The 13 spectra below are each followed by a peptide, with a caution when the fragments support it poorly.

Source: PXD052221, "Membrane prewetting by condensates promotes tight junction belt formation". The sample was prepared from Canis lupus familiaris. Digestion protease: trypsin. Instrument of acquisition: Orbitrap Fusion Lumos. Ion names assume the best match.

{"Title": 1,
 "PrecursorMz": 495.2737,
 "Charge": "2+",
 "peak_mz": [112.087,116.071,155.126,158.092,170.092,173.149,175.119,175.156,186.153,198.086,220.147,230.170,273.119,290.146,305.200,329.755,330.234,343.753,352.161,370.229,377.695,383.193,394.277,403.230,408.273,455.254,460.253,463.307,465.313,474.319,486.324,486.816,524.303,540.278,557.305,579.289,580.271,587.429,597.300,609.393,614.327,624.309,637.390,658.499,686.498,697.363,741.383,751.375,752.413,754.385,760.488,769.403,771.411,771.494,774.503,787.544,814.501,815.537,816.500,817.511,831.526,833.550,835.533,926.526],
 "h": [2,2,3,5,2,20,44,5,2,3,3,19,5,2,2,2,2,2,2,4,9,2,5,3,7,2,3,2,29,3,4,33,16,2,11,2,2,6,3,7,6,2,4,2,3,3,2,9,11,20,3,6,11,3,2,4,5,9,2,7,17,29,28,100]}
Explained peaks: no ion series assigned
Peptide call: unidentified

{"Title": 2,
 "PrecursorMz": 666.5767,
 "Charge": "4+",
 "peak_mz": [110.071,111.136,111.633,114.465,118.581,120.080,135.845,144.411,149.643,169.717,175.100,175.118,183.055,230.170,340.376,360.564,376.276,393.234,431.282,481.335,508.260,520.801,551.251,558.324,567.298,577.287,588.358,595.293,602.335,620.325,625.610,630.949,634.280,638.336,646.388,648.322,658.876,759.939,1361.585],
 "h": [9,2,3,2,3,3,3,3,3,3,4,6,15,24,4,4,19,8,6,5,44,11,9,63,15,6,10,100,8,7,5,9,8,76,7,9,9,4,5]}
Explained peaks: no ion series assigned
Peptide call: none found

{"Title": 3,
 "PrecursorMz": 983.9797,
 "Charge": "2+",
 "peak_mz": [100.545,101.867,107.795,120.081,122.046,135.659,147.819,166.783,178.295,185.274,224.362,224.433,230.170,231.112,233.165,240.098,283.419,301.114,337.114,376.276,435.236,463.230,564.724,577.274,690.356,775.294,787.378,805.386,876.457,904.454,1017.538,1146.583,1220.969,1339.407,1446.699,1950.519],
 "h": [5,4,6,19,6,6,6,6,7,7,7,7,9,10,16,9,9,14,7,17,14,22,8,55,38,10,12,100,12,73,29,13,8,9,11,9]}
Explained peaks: no ion series assigned
Peptide call: unknown

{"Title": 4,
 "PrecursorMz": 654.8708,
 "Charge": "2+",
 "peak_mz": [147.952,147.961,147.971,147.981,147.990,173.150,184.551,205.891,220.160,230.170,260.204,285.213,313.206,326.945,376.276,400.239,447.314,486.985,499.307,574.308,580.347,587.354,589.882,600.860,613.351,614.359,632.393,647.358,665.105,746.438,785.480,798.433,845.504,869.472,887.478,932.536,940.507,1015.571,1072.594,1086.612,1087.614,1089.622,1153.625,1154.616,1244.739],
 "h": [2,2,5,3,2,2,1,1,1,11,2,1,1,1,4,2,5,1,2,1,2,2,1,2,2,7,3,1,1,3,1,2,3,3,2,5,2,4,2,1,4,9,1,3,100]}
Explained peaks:
m/z 230.170: intact tag
m/z 447.314: y2
m/z 932.536: y7
m/z 376.276: y1
m/z 845.504: y6
m/z 869.472: b7-CH4SO
m/z 746.438: y5
m/z 632.393: y4
m/z 798.433: b6-CH4SO
m/z 499.307: b3-CH4SO
m/z 400.239: b2-CH4SO
m/z 613.351: b4-CH4SO
Peptide call: (+229.16)-M(+15.99)SVNGQAK(+229.16) [0.90]

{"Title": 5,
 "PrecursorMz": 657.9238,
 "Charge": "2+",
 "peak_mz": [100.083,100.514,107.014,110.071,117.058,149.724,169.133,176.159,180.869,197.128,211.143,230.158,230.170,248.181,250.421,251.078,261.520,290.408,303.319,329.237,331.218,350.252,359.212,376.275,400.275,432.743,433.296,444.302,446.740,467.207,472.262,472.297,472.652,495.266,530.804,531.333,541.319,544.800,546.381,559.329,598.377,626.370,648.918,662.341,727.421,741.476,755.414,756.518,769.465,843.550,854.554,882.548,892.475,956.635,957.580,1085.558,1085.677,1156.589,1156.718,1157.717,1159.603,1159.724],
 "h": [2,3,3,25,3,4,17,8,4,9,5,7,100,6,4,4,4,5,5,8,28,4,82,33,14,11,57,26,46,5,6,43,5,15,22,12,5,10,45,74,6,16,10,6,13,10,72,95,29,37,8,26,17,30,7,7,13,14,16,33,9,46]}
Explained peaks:
m/z 230.170: intact tag
m/z 756.518: y5
m/z 359.212: b1
m/z 559.329: b3
m/z 433.296: y2
m/z 546.381: y3
m/z 472.297: b2
m/z 843.550: y6
m/z 376.275: y1
m/z 956.635: y7
m/z 769.465: b5
m/z 331.218: a1
m/z 444.302: a2
m/z 882.548: b6
m/z 531.333: a3
m/z 648.918: precursor-H2O²⁺
m/z 854.554: a6
m/z 541.319: b3-H2O
m/z 211.143: internal PL
Peptide call: (+229.16)-ELSPLLGK(+229.16) [0.85]

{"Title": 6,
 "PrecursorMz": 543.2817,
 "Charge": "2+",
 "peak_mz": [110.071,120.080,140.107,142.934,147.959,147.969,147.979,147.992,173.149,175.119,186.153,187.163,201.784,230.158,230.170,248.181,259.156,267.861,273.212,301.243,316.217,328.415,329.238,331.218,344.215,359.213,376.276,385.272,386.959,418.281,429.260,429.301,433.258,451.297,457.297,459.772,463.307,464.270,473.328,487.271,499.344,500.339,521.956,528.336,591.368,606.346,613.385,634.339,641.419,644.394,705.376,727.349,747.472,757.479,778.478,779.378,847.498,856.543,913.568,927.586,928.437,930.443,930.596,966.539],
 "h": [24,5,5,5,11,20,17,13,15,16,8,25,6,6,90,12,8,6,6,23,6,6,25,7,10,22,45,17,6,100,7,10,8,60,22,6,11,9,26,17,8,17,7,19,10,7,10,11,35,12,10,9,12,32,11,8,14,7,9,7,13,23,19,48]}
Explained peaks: no ion series assigned
Peptide call: unidentified

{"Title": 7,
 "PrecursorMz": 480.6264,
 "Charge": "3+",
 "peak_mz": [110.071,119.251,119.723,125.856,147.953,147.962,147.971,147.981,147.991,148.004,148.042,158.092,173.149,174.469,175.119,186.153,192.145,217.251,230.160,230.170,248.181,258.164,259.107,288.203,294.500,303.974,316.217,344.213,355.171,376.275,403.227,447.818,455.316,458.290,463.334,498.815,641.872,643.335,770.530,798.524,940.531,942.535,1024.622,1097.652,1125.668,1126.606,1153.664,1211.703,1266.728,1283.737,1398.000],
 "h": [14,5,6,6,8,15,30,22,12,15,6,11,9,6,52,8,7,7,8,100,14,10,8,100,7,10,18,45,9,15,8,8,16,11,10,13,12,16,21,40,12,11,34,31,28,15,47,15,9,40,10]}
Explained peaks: no ion series assigned
Peptide call: none found

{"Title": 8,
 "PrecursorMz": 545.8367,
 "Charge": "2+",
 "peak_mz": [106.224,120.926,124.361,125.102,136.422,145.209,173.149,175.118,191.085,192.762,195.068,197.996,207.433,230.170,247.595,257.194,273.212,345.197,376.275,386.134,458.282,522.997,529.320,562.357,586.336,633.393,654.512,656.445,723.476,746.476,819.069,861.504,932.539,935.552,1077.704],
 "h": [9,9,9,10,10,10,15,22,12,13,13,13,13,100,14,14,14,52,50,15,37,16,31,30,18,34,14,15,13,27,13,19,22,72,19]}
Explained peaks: no ion series assigned
Peptide call: unassigned

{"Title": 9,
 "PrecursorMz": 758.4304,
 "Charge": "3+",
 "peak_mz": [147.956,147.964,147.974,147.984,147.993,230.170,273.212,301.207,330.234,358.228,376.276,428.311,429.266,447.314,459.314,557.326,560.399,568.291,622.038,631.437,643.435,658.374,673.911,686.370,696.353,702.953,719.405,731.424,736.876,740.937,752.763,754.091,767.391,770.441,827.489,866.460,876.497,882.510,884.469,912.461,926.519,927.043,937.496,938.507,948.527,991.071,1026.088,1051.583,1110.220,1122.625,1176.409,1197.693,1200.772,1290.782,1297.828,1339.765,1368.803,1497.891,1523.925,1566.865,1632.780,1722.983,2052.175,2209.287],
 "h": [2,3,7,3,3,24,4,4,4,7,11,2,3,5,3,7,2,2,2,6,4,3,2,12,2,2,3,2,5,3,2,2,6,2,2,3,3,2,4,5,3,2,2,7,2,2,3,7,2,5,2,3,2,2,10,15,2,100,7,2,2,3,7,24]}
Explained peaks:
m/z 230.170: intact tag
m/z 686.370: b4
m/z 376.276: y1
m/z 1297.828: y8-CH4SO
m/z 1523.925: y10-CH4SO
m/z 358.228: b1
m/z 557.326: b3
m/z 912.461: b6
m/z 643.435: y4-CH4SO
m/z 330.234: a1
m/z 884.469: a6
m/z 459.314: y2-CH4SO
m/z 429.266: b2
m/z 658.374: a4
m/z 719.405: b9²⁺
m/z 1566.865: b10
m/z 752.763: precursor-NH3³⁺
m/z 1200.772: y7-CH4SO
Peptide call: (+229.16)-QAQEPEPAK(+229.16)EALM(+15.99)K(+229.16) [0.90]

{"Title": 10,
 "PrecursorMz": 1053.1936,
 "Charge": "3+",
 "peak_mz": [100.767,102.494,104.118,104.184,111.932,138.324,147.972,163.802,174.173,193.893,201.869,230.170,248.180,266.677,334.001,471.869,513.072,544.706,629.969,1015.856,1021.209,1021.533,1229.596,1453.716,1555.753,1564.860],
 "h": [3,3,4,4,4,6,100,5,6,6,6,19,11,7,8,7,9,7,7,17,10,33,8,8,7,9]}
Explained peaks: no ion series assigned
Peptide call: no confident match

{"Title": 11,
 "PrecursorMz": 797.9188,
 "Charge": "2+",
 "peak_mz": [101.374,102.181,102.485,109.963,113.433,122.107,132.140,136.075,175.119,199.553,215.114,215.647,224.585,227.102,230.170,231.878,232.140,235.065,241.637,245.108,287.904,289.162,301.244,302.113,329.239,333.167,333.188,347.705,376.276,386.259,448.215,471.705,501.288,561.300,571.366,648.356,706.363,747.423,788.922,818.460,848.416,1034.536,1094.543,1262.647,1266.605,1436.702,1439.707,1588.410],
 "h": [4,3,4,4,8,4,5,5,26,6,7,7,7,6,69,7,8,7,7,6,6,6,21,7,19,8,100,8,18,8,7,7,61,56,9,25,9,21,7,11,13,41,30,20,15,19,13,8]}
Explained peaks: no ion series assigned
Peptide call: no confident match

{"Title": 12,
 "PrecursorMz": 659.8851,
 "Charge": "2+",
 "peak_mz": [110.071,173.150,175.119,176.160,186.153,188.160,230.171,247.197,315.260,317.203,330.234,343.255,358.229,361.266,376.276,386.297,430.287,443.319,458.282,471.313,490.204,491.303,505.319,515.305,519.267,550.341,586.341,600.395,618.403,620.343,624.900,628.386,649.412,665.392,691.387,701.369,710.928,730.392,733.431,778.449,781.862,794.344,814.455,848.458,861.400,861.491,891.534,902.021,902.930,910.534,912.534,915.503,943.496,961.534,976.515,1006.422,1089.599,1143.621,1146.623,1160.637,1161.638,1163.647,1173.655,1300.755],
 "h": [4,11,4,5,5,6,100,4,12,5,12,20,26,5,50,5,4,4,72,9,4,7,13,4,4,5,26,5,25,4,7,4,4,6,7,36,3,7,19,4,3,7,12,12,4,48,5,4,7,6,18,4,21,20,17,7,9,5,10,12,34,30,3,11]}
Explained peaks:
m/z 230.171: intact tag
m/z 376.276: y1
m/z 701.369: b4
m/z 358.229: b1
m/z 586.341: b3
m/z 618.403: y3
m/z 943.496: b6
m/z 961.534: y6
m/z 733.431: y4
m/z 505.319: y2
m/z 330.234: a1
m/z 814.455: b5
m/z 848.458: y5
m/z 471.313: b2
m/z 600.395: y3-H2O
m/z 915.503: a6
m/z 443.319: a2
Peptide call: (+229.16)-QLDDLEK(+229.16) [0.90]

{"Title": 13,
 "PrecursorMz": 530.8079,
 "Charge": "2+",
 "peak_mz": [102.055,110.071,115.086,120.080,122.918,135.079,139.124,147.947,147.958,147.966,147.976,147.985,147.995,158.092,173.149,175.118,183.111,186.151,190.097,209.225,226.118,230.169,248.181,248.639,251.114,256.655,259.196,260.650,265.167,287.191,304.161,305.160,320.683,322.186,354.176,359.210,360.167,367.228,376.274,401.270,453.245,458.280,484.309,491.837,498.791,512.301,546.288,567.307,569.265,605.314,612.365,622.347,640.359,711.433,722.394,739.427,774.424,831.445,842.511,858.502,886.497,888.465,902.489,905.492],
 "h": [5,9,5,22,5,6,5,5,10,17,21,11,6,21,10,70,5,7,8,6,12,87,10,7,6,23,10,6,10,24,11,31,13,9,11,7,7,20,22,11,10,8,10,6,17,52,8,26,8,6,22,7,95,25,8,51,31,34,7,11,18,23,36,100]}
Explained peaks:
m/z 640.359: b4
m/z 230.169: intact tag
m/z 175.118: y1
m/z 512.301: b3
m/z 739.427: b5
m/z 774.424: y6
m/z 305.160: y2-NH3
m/z 711.433: a5
m/z 287.191: b1
m/z 120.080: imm. F
m/z 612.365: a4
m/z 158.092: y1-NH3
m/z 886.497: b6
m/z 354.176: internal PQQ
m/z 858.502: a6
m/z 259.196: a1
m/z 453.245: internal PQQV
m/z 484.309: a3
m/z 322.186: y2
m/z 722.394: b5-NH3
m/z 622.347: b4-H2O
Peptide call: (+229.16)-GPQQVFR [0.65]